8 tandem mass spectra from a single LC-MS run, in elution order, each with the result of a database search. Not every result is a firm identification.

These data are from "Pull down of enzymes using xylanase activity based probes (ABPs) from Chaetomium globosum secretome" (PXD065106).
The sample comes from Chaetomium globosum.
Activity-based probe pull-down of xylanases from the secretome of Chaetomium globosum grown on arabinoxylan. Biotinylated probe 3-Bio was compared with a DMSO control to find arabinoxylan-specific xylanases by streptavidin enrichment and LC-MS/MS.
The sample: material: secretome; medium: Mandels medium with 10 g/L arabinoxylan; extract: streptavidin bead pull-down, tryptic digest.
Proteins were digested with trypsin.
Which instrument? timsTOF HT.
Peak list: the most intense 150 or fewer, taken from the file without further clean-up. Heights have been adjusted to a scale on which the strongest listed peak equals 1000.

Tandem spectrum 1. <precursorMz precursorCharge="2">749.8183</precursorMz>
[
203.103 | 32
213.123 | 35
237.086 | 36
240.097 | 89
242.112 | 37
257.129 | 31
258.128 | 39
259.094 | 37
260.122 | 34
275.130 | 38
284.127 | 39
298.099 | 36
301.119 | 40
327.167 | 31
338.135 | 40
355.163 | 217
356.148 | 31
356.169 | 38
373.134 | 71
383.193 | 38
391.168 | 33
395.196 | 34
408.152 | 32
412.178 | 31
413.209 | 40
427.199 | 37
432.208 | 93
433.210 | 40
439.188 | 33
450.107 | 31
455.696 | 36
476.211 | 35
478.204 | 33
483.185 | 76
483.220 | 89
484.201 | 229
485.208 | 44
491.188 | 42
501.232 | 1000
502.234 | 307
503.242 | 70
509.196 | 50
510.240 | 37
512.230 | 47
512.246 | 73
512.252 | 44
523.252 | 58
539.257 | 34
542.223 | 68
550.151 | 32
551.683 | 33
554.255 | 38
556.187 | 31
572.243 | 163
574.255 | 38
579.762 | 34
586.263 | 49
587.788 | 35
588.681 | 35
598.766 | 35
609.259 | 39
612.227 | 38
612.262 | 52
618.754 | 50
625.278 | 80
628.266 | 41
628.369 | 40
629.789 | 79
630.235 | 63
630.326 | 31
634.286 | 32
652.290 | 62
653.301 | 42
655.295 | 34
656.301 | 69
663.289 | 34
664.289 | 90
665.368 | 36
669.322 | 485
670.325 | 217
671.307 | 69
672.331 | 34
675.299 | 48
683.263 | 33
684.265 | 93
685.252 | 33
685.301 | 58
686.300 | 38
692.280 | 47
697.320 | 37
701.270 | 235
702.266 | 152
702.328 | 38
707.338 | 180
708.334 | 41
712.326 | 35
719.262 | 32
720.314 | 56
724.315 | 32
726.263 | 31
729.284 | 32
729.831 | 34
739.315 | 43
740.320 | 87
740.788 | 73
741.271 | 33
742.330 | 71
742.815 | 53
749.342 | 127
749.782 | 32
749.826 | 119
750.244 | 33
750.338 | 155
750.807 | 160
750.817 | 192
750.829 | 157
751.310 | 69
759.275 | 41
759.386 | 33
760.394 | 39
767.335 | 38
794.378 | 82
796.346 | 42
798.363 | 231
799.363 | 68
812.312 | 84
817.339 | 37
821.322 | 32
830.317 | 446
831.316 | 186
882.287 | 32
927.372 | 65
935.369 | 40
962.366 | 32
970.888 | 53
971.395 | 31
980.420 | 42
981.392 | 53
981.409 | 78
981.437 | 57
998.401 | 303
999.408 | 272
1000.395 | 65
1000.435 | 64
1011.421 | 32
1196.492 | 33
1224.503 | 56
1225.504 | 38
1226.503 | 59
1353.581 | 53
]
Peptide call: EADGQAEEPAPEQQ (prob. 80%) / EADGQEAEPAPEQQ (prob. 10%)
The order of two neighbouring residues is in doubt.
Peak assignments under the best match:
m/z 259.09: int(EE)
m/z 275.13: y2
m/z 298.10: b3-H2O
m/z 338.14: int(EEP-H2O)
m/z 355.16: int(PEQ)
m/z 356.15: int(EEP)
m/z 356.17: int(PEQ) M+1
m/z 373.13: b4
m/z 483.19: b5-H2O
m/z 483.22: y4-H2O
m/z 484.20: y4-NH3
m/z 485.21: y4-NH3 M+1
m/z 501.23: y4
m/z 502.23: y4 M+1
m/z 503.24: y4 M+2
m/z 523.25: int(PAPEQ)
m/z 554.26: y5-H2O
m/z 652.29: y6-NH3
m/z 669.32: y6
m/z 670.33: y6 M+1
m/z 683.26: b7-H2O
m/z 701.27: b7
m/z 798.36: y7
m/z 799.36: y7 M+1
m/z 812.31: b8-H2O
m/z 830.32: b8
m/z 831.32: b8 M+1
m/z 927.37: b9
m/z 980.42: y9-H2O
m/z 981.39: b10-NH3
m/z 981.41: y9-NH3
m/z 998.40: b10
m/z 999.41: b10 M+1
m/z 1224.50: b12
m/z 1225.50: b12 M+1

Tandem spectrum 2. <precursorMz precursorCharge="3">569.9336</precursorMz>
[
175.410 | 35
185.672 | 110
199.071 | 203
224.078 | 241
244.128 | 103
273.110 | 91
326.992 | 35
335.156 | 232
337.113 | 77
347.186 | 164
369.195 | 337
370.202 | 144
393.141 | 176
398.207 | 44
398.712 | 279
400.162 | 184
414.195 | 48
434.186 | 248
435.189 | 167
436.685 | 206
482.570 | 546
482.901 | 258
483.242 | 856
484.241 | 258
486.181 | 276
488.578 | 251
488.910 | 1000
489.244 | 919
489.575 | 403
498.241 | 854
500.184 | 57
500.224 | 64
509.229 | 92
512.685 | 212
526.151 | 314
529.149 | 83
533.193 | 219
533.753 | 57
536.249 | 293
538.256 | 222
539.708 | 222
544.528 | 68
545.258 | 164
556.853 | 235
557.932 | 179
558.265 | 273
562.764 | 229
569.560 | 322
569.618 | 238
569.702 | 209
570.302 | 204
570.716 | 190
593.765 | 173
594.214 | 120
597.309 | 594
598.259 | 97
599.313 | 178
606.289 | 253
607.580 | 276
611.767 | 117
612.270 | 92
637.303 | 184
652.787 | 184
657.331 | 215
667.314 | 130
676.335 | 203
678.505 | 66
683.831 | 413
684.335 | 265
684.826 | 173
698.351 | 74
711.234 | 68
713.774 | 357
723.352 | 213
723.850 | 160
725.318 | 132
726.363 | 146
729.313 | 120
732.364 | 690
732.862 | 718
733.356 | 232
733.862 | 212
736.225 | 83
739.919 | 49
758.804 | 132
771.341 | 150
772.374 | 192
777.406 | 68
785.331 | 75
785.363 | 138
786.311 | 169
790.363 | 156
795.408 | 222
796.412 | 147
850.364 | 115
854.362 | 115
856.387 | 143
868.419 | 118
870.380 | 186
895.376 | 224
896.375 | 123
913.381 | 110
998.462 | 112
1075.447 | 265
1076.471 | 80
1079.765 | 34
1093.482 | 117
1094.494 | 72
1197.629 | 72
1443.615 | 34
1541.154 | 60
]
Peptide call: EDPNDRWPTVEGHR (prob. 99%)
Modifications: none
Elemental formula: C72H106N24O25
Mass error: +1.7 ppm
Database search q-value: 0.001
Peak assignments:
m/z 369.20: y3
m/z 370.20: y3 M+1
m/z 398.21: y7 2+
m/z 484.24: int(PTVEG)
m/z 488.58: y12 3+
m/z 498.24: y4
m/z 597.31: y5
m/z 683.83: y11 2+
m/z 684.34: y11 2+ M+1
m/z 698.35: y6
m/z 723.35: y12-H2O 2+
m/z 723.85: y12-H2O 2+ M+1
m/z 732.36: y12 2+
m/z 732.86: y12 2+ M+1
m/z 777.41: y7-H2O
m/z 795.41: y7
m/z 796.41: y7 M+1
m/z 895.38: b7-H2O
m/z 896.38: b7-H2O M+1
m/z 913.38: b7

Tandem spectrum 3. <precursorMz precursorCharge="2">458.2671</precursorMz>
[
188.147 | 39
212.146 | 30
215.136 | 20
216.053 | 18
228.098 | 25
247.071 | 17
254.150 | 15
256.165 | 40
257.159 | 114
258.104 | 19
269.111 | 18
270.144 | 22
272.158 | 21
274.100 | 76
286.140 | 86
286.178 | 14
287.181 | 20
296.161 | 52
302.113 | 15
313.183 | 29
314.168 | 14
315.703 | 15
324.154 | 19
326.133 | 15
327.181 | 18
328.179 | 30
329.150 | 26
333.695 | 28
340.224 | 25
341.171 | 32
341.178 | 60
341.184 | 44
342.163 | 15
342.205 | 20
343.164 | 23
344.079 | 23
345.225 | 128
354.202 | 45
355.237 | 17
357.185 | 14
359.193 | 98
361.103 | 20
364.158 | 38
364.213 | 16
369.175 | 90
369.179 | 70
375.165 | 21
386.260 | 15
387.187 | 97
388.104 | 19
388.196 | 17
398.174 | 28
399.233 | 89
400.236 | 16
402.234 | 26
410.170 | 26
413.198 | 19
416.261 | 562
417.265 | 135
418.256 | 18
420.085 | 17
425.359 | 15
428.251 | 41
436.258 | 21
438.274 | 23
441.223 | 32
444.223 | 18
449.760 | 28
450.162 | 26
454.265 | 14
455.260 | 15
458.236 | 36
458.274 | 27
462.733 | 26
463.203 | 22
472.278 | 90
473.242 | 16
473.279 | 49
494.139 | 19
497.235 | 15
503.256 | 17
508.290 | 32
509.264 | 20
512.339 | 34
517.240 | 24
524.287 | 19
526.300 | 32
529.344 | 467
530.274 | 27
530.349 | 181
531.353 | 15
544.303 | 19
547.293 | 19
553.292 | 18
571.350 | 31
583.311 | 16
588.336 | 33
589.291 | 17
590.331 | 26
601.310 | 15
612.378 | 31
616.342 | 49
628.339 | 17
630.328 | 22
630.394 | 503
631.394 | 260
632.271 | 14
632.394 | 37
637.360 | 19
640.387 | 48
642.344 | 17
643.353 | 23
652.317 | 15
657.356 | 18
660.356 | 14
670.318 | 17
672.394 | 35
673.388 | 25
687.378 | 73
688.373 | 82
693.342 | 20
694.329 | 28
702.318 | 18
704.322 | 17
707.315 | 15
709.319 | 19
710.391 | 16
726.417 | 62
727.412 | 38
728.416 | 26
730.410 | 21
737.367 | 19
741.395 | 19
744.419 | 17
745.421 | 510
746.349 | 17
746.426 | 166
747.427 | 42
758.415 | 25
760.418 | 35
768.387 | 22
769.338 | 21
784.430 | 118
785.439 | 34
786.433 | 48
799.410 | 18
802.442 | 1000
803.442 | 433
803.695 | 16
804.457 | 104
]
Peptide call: LGDTLAAVR (prob. 99%)
Modifications: none
Elemental formula: C39H70N12O13
Mass error: +1.2 ppm
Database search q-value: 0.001
Peak assignments:
m/z 256.17: int(LAA)
m/z 257.16: y2-NH3
m/z 286.14: b3
m/z 286.18: int(TLA)
m/z 315.70: y6 2+
m/z 345.23: y3
m/z 355.24: int(LAAV)
m/z 359.19: a4
m/z 364.21: y7-H2O 2+
m/z 369.18: b4-H2O
m/z 387.19: b4
m/z 399.23: y4-NH3
m/z 400.24: y4-NH3 M+1
m/z 416.26: y4
m/z 417.27: y4 M+1
m/z 529.34: y5
m/z 530.35: y5 M+1
m/z 531.35: y5 M+2
m/z 612.38: y6-H2O
m/z 630.39: y6
m/z 631.39: y6 M+1
m/z 632.39: y6 M+2
m/z 642.34: b7
m/z 745.42: y7
m/z 746.43: y7 M+1
m/z 747.43: y7 M+2
m/z 784.43: y8-H2O
m/z 785.44: y8-H2O M+1
m/z 802.44: y8
m/z 803.44: y8 M+1

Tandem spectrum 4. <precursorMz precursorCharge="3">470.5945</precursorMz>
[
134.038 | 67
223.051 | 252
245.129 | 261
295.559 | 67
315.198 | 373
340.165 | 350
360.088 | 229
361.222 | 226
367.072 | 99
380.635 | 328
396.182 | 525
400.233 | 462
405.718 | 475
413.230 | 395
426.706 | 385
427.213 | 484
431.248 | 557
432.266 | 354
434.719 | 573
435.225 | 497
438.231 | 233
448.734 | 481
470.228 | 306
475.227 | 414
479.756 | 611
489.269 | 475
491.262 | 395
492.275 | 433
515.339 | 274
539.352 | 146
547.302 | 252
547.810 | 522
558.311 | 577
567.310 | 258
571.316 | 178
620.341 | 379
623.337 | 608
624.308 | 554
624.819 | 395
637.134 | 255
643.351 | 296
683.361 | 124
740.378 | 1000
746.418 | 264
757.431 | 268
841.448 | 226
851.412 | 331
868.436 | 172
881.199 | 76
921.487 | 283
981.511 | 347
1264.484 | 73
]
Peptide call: AMILLQGNHASVR (prob. 99%)
Modifications: none
Elemental formula: C60H104N20O17S
Mass error: +0.5 ppm
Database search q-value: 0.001
Peak assignments:
m/z 361.22: y3
m/z 434.72: y8 2+
m/z 435.23: y8 2+ M+1
m/z 491.26: y9 2+
m/z 547.81: y10 2+
m/z 683.36: y6
m/z 740.38: y7
m/z 841.45: b8
m/z 851.41: y8-NH3
m/z 868.44: y8
m/z 981.51: y9

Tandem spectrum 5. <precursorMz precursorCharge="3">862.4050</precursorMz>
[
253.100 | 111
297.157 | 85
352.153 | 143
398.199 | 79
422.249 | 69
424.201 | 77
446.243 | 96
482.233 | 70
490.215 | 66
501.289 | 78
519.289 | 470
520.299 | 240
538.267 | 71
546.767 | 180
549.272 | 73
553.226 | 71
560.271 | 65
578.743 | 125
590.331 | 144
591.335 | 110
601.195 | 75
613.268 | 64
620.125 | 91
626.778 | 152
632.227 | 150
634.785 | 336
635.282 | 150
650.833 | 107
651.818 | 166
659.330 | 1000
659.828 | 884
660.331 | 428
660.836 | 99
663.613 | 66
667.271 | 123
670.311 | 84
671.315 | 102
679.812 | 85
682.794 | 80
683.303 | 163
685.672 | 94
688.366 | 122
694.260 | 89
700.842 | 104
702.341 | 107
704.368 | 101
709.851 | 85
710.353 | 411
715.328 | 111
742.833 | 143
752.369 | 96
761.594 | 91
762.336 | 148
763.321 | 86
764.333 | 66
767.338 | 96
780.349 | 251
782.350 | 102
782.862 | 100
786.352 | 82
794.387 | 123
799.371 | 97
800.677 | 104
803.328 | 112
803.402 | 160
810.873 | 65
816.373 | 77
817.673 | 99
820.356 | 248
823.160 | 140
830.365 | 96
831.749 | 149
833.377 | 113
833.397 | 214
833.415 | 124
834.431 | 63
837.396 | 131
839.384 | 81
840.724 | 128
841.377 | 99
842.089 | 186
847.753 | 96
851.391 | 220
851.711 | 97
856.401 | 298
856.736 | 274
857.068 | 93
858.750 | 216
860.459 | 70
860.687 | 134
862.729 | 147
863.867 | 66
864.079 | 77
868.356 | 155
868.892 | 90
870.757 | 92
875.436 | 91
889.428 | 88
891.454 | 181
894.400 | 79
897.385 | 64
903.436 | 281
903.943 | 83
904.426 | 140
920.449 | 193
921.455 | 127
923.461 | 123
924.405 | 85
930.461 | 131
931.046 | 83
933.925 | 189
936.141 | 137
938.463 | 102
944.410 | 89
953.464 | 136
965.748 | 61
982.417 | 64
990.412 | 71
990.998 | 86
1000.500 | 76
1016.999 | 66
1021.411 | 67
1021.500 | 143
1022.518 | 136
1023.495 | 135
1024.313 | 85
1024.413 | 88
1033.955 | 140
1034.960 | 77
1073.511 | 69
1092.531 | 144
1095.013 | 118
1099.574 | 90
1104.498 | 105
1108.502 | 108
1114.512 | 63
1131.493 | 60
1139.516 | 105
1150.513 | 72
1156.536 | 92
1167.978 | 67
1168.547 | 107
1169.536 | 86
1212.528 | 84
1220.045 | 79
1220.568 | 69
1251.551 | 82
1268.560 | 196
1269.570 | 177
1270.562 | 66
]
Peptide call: SYTSNNLGGSWTPQATSENAPFAGK (prob. 99%)
Modifications: none
Elemental formula: C112H165N31O40
Mass error: +3.9 ppm
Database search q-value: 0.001
Peak assignments:
m/z 297.16: int(PQA)
m/z 352.15: b3
m/z 519.29: y5
m/z 538.27: y11-NH3 2+
m/z 546.77: y11 2+
m/z 553.23: b5
m/z 590.33: y6
m/z 591.34: y6 M+1
m/z 659.33: y13 2+
m/z 659.83: y13 2+ M+1
m/z 660.33: y13 2+ M+2
m/z 660.84: y13 2+ M+3
m/z 667.27: b6
m/z 700.84: y14-H2O 2+
m/z 704.37: y7
m/z 709.85: y14 2+
m/z 762.34: b7-H2O
m/z 763.32: b7-NH3
m/z 780.35: b7
m/z 794.39: y15-NH3 2+
m/z 820.36: b8-NH3
m/z 833.40: y24 3+
m/z 833.42: y8
m/z 837.40: y16-H2O 2+
m/z 856.40: prec-H2O 3+
m/z 856.74: prec-H2O 3+ M+1
m/z 857.07: prec-H2O 3+ M+2
m/z 894.40: b9
m/z 903.44: y18 2+
m/z 903.94: y18 2+ M+1
m/z 920.45: y9
m/z 921.46: y9 M+1
m/z 1017.00: y20 2+
m/z 1021.50: y10
m/z 1092.53: y11
m/z 1251.55: b12-NH3
m/z 1268.56: b12
m/z 1269.57: b12 M+1

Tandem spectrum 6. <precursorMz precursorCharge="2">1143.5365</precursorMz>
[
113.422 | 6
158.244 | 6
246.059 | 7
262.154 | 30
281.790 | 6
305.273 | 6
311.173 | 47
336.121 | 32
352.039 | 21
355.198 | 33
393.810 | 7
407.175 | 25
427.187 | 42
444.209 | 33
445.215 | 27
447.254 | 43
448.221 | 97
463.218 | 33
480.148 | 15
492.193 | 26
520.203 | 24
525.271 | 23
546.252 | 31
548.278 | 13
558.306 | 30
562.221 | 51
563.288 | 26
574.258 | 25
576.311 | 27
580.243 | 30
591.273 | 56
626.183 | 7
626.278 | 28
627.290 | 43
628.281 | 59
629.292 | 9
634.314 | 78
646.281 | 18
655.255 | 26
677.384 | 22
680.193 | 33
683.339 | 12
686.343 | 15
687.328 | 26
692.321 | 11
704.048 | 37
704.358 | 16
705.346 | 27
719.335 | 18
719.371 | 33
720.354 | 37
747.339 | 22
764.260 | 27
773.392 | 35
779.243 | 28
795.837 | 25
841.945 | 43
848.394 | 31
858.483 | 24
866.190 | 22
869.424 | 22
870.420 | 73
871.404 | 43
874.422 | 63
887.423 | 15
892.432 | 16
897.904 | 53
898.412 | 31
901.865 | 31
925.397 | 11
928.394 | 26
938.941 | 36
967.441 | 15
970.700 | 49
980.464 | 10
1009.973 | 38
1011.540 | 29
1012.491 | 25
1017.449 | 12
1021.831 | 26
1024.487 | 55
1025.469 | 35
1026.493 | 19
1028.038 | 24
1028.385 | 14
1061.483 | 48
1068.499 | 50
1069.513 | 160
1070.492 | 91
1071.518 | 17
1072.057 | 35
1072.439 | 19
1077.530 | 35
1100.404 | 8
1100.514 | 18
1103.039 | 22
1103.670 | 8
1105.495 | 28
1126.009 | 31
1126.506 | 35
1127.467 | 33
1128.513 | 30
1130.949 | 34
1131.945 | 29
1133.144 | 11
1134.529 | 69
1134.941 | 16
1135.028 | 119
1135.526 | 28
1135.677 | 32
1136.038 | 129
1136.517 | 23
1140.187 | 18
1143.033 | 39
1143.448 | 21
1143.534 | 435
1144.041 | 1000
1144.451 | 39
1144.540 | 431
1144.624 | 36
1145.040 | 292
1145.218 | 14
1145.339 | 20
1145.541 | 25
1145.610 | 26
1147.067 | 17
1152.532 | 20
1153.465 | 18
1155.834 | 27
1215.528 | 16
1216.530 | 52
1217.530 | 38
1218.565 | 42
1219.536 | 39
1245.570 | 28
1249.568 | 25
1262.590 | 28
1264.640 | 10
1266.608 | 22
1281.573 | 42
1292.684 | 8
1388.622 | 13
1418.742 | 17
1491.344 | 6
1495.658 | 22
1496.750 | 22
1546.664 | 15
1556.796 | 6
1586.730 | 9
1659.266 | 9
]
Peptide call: QSIDFISTNAGQGDFASVDASR (prob. 98%)
Modifications: none
Elemental formula: C96H148N28O37
Mass error: +1.1 ppm
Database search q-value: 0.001
Peak assignments:
m/z 262.15: y2
m/z 311.17: b3-H2O
m/z 427.19: b4-NH3
m/z 444.21: b4
m/z 448.22: y4
m/z 463.22: int(SIDF)
m/z 574.26: b5-NH3
m/z 591.27: b5
m/z 634.31: y6
m/z 686.34: b6-H2O
m/z 687.33: b6-NH3
m/z 704.36: b6
m/z 705.35: y7
m/z 773.39: b7-H2O
m/z 848.39: y17 2+
m/z 874.42: b8-H2O
m/z 892.43: b8
m/z 967.44: y9
m/z 1024.49: y10
m/z 1070.49: y21-H2O 2+
m/z 1077.53: b10
m/z 1134.53: b11
m/z 1135.03: prec-NH3 2+
m/z 1135.53: prec-NH3 2+ M+1
m/z 1143.53: prec 2+
m/z 1144.04: prec 2+ M+1
m/z 1144.54: prec 2+ M+2
m/z 1145.04: prec 2+ M+3
m/z 1152.53: y11
m/z 1245.57: b12-NH3
m/z 1262.59: b12
m/z 1495.66: y15

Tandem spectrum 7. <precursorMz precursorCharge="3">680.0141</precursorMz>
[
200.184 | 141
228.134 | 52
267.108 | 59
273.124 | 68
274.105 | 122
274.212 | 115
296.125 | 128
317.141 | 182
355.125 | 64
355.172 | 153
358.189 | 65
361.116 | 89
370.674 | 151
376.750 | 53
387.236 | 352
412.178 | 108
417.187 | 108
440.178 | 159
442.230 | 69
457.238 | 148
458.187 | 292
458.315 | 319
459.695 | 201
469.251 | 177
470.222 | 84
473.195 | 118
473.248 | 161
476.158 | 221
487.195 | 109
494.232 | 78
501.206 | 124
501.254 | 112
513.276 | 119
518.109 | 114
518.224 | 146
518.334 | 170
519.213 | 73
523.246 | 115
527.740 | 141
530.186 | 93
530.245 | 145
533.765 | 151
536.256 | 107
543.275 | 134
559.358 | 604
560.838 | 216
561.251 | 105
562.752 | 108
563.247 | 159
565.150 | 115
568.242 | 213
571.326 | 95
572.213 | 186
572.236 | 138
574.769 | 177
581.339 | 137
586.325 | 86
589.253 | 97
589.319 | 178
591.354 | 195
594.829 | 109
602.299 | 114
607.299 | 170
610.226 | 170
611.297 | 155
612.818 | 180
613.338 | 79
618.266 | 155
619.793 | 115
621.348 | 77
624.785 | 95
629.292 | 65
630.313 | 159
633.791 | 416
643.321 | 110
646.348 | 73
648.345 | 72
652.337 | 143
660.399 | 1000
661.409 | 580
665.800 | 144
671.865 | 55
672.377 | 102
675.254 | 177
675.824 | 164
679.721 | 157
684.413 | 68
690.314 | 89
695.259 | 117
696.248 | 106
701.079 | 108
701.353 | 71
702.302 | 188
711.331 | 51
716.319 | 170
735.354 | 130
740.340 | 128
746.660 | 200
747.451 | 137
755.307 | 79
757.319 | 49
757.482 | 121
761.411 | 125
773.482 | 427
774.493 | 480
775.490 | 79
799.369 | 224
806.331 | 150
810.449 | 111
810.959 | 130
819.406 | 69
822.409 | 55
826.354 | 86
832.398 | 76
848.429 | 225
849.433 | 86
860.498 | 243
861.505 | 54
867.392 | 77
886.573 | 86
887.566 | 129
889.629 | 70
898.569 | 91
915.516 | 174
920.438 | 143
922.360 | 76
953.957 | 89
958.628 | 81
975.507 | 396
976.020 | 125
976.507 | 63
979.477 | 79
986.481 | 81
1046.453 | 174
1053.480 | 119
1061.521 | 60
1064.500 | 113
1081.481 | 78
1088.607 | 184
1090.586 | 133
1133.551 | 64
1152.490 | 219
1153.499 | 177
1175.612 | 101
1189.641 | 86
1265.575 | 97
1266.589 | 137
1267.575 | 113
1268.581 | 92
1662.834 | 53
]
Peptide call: SDSEGAAGKDYALITTLAVR (prob. 90%)
Modifications: none
Elemental formula: C87H144N24O32
Mass error: -8.5 ppm
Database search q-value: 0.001
Peak assignments:
m/z 458.32: y4
m/z 459.70: b10 2+
m/z 476.16: b5
m/z 559.36: y5
m/z 560.84: y10 2+
m/z 624.79: b13-NH3 2+
m/z 660.40: y6
m/z 661.41: y6 M+1
m/z 675.25: b8
m/z 740.34: b15 2+
m/z 773.48: y7
m/z 810.45: y16 2+
m/z 886.57: y8
m/z 1152.49: b12
m/z 1153.50: b12 M+1
m/z 1265.58: b13
m/z 1266.59: b13 M+1

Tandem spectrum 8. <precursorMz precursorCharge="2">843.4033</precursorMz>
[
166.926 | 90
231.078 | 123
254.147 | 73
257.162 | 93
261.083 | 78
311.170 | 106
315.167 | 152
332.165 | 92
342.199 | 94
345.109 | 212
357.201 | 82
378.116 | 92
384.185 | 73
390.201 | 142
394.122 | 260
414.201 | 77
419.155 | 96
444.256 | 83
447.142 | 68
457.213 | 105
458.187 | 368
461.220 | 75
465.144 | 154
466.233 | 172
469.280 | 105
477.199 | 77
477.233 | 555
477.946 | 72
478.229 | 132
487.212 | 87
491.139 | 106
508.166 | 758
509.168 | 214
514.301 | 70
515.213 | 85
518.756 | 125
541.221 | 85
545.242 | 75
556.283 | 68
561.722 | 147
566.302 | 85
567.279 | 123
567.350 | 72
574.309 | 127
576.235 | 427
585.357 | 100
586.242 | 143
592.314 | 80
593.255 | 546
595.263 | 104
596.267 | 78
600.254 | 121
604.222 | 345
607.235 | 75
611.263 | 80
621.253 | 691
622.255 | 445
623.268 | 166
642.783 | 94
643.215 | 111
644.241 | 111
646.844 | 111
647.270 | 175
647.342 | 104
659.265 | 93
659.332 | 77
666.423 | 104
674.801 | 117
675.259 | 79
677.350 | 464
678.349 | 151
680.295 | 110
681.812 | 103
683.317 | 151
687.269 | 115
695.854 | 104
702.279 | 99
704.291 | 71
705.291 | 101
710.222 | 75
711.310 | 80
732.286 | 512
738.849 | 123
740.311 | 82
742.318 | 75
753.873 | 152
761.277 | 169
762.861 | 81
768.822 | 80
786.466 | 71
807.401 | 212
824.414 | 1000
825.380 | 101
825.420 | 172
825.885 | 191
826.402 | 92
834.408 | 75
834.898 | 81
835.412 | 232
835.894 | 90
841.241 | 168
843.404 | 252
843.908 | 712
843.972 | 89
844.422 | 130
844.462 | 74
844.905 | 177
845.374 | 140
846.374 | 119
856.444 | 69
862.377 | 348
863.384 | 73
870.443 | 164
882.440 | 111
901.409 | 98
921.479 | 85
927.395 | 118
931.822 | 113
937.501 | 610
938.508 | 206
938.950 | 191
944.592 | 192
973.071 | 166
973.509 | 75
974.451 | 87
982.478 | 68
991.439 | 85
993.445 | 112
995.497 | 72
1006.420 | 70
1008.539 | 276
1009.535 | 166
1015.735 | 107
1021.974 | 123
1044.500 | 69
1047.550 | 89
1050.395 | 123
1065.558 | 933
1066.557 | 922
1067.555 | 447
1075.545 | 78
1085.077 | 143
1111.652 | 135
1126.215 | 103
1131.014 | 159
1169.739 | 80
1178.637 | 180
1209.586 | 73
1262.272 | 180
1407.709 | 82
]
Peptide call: YDDNLGAIFSISNEK (prob. 99%)
Modifications: none
Elemental formula: C74H112N18O27
Mass error: -1.4 ppm
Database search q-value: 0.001
Peak assignments:
m/z 261.08: b2-H2O
m/z 315.17: int(ISN)
m/z 390.20: y3
m/z 394.12: b3
m/z 458.19: int(DDNL)
m/z 477.23: y4
m/z 491.14: b4-NH3
m/z 508.17: b4
m/z 509.17: b4 M+1
m/z 593.26: a5
m/z 604.22: b5-NH3
m/z 621.25: b5
m/z 622.26: b5 M+1
m/z 646.84: y12 2+
m/z 647.34: y12 2+ M+1
m/z 659.33: y6-H2O
m/z 677.35: y6
m/z 678.35: y6 M+1
m/z 695.85: y13-NH3 2+
m/z 732.29: b7-NH3
m/z 807.40: y7-NH3
m/z 824.41: y7
m/z 825.42: y7 M+1
m/z 834.41: prec-H2O 2+
m/z 834.90: prec-NH3 2+
m/z 843.40: prec 2+
m/z 845.37: b8-NH3
m/z 846.37: b8-NH3 M+1
m/z 862.38: b8
m/z 863.38: b8 M+1
m/z 937.50: y8
m/z 938.51: y8 M+1
m/z 991.44: b9-H2O
m/z 1008.54: y9
m/z 1009.54: y9 M+1
m/z 1047.55: y10-H2O
m/z 1065.56: y10
m/z 1066.56: y10 M+1
m/z 1067.56: y10 M+2
m/z 1178.64: y11
m/z 1209.59: b11
m/z 1407.71: y13